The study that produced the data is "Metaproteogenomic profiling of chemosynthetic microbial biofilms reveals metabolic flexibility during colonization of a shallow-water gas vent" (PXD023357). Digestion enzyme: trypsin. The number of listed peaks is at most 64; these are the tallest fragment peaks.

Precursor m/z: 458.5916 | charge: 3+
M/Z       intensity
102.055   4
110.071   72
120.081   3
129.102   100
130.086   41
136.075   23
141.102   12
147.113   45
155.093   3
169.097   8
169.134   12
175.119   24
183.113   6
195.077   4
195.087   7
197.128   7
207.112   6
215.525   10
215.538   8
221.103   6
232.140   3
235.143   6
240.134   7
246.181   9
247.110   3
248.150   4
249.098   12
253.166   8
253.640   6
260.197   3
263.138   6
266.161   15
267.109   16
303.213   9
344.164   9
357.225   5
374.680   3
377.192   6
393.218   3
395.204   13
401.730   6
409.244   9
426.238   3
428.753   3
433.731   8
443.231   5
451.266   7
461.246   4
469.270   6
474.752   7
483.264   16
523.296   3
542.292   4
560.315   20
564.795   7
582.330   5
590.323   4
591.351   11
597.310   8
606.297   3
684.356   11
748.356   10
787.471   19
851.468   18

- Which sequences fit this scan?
  1) KEHKPVM(+15.99)VYVK, near certain, 99%

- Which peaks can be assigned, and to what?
  y1-H2O 129.10, imm(H) 110.07, y1 147.11, y1-NH3 130.09, imm(Y) 136.08, y7-CH4SO 787.47, y7 851.47, b8^2 483.26, b3 395.20, y5-CH4SO 591.35, PVM(+15.99) internal 344.16, y3 409.24, y2 246.18, b7^2 433.73, b2-H2O 240.13, b9^2 564.80, b8-NH3^2 474.75, b4-NH3^2 253.64, b3-H2O 377.19, PVM(+15.99)V internal 443.23, imm(E) 102.06, y7^2 426.24, PVM(+15.99)VY internal 606.30, b4 523.30

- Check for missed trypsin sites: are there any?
  The chain stayed uncut after K1, which makes 1.

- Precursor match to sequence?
  The theoretical value, m/z 458.5918, yields a relative error of -0.5 ppm.

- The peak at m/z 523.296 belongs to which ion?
  For m/z 523.296, the assignment is b4: the first 4 residues (KEHK), charge 1+.